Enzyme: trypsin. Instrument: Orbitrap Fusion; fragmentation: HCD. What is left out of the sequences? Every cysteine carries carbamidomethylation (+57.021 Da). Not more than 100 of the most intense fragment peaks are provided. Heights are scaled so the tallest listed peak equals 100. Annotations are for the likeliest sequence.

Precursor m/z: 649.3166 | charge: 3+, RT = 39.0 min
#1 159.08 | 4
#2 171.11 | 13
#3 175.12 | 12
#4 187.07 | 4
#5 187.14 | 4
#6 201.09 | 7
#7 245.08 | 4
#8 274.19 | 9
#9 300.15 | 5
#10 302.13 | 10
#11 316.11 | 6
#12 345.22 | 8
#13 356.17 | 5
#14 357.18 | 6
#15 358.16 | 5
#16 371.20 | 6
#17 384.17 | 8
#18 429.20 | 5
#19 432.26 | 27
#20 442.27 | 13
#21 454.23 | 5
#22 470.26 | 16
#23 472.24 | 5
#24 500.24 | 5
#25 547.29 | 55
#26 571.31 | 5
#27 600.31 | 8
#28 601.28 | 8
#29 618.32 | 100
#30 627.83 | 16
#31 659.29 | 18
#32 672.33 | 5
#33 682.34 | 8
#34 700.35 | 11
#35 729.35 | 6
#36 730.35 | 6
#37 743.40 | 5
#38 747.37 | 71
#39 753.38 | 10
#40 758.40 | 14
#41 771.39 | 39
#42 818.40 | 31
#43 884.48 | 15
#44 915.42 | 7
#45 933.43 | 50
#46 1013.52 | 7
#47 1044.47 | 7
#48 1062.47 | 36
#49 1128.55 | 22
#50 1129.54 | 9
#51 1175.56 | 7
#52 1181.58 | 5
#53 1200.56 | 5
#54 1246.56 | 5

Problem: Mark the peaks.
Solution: {"y(1)+ +R": 175.12, "y(2)+ +V": 274.19, "y(3)+ +A": 345.22, "y(4)+ +S": 432.26, "y(5)+ +D": 547.29, "y(6)+ +A": 618.32, "y(7)+ +E": 747.37, "y(8)+ +A": 818.40, "y(9)+ +D": 933.43, "y(10)+ +Q[Deamidated]": 1062.47, "y(11)+ +L": 1175.56, "b(2)+ +VA": 171.11, "b(3)+ +E": 300.15, "b(4)+ +G": 357.18, "b(5)+ +I": 470.26, "b(6)+ +T": 571.31, "b(7)+ +E": 700.35, "b(8)+ +A": 771.39, "b(9)+ +L": 884.48, "b(10)+ +Q[Deamidated]": 1013.52, "b(11)+ +D": 1128.55, "y(6)-H2O+": 600.31, "y(7)-H2O+": 729.35, "y(7)-NH3+": 730.35, "y(9)-H2O+": 915.42, "y(10)-H2O+": 1044.47, "b(7)-H2O+": 682.34, "b(8)-H2O+": 753.38, "b(12)-H2O+": 1181.58, "a(5)+": 442.27, "a(8)+": 743.40, "internal SA": 159.08, "internal EG": 187.07, "internal AE": 201.09, "internal Q[Deamidated]D": 245.08, "internal TEA": 302.13, "internal Q[Deamidated]DA": 316.11, "internal LQ[Deamidated]D": 358.16, "internal ALQ[Deamidated]D": 429.20}

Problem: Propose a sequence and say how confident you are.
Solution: {"VAEGITEALQ[Deamidated]DAEADSAVR": "99%"}

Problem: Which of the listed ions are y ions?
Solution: y1, y2, y3, y4, y5, y6, y7, y8, y9, y10 and y11.

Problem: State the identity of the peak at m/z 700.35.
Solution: You are looking at b(7)+ at m/z 700.35, which corresponds to the first 7 residues (VAEGITE), charge 1+.

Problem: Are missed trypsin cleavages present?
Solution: No site was missed.

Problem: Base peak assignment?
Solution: That peak, m/z 618.32, is y(6)+: the last 6 residues (ADSAVR), charge 1+.